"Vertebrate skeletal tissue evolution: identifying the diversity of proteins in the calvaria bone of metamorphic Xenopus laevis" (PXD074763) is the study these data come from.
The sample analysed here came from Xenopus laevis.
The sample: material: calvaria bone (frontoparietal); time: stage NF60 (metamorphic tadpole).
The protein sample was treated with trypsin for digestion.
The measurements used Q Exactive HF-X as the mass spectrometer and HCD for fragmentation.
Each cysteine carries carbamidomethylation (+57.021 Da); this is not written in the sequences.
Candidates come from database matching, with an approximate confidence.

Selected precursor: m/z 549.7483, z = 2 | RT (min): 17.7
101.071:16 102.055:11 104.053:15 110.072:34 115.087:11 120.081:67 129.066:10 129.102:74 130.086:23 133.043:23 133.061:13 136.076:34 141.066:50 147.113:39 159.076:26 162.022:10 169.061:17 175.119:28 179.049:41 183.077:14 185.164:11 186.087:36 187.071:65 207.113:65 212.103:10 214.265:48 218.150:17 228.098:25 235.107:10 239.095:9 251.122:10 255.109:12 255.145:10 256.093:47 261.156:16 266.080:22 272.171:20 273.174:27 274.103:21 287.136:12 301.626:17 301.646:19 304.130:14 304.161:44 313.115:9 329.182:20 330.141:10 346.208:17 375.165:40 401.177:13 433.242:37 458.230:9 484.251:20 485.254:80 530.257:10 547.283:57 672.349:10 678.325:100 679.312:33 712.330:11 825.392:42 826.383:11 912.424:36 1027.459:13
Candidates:
1) AN[Deamidated]SFMNSQAK [0.98]
Monoisotopic mass: 1097.4812 Da | Mass error: +0.8 ppm | Intensity explained: 46% | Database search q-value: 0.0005
Peak assignments: [(101.071, "Q immonium"), (104.053, "M immonium"), (120.081, "F immonium"), (129.102, "y1-H2O"), (130.086, "y1-NH3"), (147.113, "y1"), (159.076, "a2"), (169.061, "b2-H2O"), (187.071, "b2"), (218.150, "y2"), (256.093, "b3-H2O"), (274.103, "b3"), (287.136, "int(SQA)"), (329.182, "y3-NH3"), (330.141, "int(NSQ)"), (346.208, "y3"), (401.177, "int(NSQA)"), (433.242, "y4"), (530.257, "y5-NH3"), (547.283, "y5"), (678.325, "y6"), (825.392, "y7"), (912.424, "y8"), (1027.459, "y9")]